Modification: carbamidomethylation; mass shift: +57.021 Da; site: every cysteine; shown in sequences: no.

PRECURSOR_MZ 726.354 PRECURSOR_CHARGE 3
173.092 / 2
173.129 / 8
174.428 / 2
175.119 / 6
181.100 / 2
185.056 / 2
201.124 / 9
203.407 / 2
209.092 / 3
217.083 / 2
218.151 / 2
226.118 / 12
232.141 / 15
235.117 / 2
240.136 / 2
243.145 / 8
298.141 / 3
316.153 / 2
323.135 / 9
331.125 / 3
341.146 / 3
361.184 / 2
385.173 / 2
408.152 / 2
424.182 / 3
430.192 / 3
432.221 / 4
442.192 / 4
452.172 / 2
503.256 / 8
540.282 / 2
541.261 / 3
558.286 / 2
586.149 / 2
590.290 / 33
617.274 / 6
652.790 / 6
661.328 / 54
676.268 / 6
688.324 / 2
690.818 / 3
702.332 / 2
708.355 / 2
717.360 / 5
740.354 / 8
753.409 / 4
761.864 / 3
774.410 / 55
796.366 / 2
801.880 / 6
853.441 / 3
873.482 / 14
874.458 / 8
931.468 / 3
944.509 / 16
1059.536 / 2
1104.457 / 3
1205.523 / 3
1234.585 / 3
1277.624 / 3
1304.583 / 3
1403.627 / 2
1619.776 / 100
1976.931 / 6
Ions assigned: 173.129 a(2), 175.119 y(1), 201.124 b(2), 217.083 int. TD, 232.141 y(2), 240.136 int. PAA, 243.145 int. NK, 298.141 b(3)-H2O, 316.153 b(3), 331.125 int. TDN, 361.184 y(3), 430.192 b(4), 432.221 y(4), 503.256 y(5), 540.282 b(5)-H2O, 541.261 y(11)++, 558.286 b(5), 590.290 y(6), 617.274 b(12)++, 652.790 b(13)++, 661.328 y(7), 690.818 y(14)++, 702.332 b(14)++, 708.355 b(7)-H2O, 761.864 y(16)++, 774.410 y(8), 801.880 y(17)-NH3++, 873.482 y(9), 931.468 y(19)++, 944.509 y(10), 1304.583 b(13), 1403.627 b(14), 1619.776 y(17), 1976.931 y(20)
Possible identities:
- VTDNKPAAANNDAVLASAAEGR plus a sodium ion in place of a proton (+21.982 Da), site not determined - highly likely, 90%
Taxon: Verticillium dahliae; Observed mass: 2176.040 Da

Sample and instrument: Sample: Verticillium dahliae JR2. The study characterises the four velvet proteins of the plant-pathogenic fungus Verticillium dahliae (Vel1, Vel2, Vel3, Vos1) in development, secondary metabolism and tomato infection. For the proteomics part, GFP-tagged velvet proteins were affinity-purified from vegetative mycelium with GFP-Trap beads and compared with free GFP and wild-type controls to find interaction partners. Experimental condition: strain: JR2; material: mycelium; medium: potato dextrose medium; time: 72 h growth; extract: GFP-Trap affinity pull-down. Proteins were digested with trypsin. The instrument used was Q Exactive HF. The peak lists were processed by MaxQuant, which moves fragments of known charge to their 1+ m/z.